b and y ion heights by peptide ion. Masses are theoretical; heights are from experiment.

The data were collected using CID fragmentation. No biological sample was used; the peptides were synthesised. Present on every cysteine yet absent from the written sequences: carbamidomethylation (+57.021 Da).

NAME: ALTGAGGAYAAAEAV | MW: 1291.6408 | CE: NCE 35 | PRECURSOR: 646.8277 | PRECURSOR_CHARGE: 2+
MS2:
389.20  4.3 y4+
414.23  8.7 b5+
460.24  8.7 y5+
471.26  8.7 b6+
528.28  8.7 b7+
531.28  17.4 y6+
599.31  17.4 b8+
694.34  13.0 y7+
762.38  13.0 b9+
833.42  21.7 b10+
879.42  8.7 y10+
904.45  13.0 b11+
1007.48  8.7 y12+
1104.53  100.0 b13+

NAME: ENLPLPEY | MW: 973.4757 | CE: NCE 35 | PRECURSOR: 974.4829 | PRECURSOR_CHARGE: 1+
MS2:
311.12  2.0 y2+
357.18  4.0 b3+
408.18  74.0 y3+
454.23  3.0 b4+
521.26  9.0 y4+
567.31  41.0 b5+
618.31  100.0 y5+
731.40  16.0 y6+
793.41  18.0 b7+

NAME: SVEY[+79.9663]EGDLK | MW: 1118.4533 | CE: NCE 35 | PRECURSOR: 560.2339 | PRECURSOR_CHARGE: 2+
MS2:
187.11  15.0 b2+
260.20  8.0 y2+
316.15  6.0 b3+
375.22  1.0 y3+
432.25  6.0 y4+
467.18  41.0 y7++
516.72  4.0 y8++
688.22  3.0 b5+
804.32  30.0 y6+
860.27  9.0 b7+
933.36  100.0 y7+
973.36  3.0 b8+

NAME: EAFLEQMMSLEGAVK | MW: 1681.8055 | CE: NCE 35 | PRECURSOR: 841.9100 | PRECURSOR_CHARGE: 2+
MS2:
246.18  3.4 y2+
317.22  5.7 y3+
348.16  8.0 b3+
374.24  22.7 y4+
461.24  9.1 b4+
483.24  2.3 y9++
503.28  31.8 y5+
547.27  8.0 y10++
590.28  17.0 b5+
611.79  2.3 y11++
616.37  22.7 y6+
668.34  10.2 y12++
703.40  100.0 y7+
718.34  19.3 b6+
741.87  46.6 y13++
777.39  4.5 y14++
834.44  61.4 y8+
849.38  9.1 b7+
965.48  70.5 y9+
980.42  38.6 b8+
1067.45  13.6 b9+
1093.54  72.7 y10+
1180.54  12.5 b10+
1222.58  64.8 y11+
1309.58  20.5 b11+
1335.66  28.4 y12+
1366.60  5.7 b12+
1437.64  20.5 b13+
1482.73  1.1 y13+
1536.71  27.3 b14+

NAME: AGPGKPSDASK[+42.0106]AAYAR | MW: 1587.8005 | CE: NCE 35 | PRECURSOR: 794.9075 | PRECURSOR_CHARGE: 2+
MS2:
283.14  17.0 b4+
409.22  1.0 y3+
411.24  4.0 b5+
480.26  2.0 y4+
519.76  3.0 b11++
551.29  2.0 y5+
595.32  1.0 b7+
653.84  3.0 y12++
672.33  22.0 b14++
710.35  7.0 b8+
721.40  4.0 y6+
730.88  21.0 y14++
759.39  10.0 y15++
808.43  2.0 y7+
879.47  14.0 y8+
994.50  2.0 y9+
1038.52  1.0 b11+
1081.53  3.0 y10+
1109.56  1.0 b12+
1178.58  100.0 y11+
1180.60  3.0 b13+
1306.68  1.0 y12+
1343.66  1.0 b14+
1363.70  2.0 y13+

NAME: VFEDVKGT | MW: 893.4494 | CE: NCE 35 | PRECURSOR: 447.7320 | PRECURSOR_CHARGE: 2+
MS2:
177.09  1.0 y2+
247.14  45.0 b2+
305.18  4.0 y3+
376.19  7.0 b3+
388.20  6.0 b7++
398.20  6.0 y7++
404.25  6.0 y4+
491.21  4.0 b4+
519.28  16.0 y5+
590.28  3.0 b5+
648.32  100.0 y6+
718.38  2.0 b6+
775.40  2.0 b7+
795.39  9.0 y7+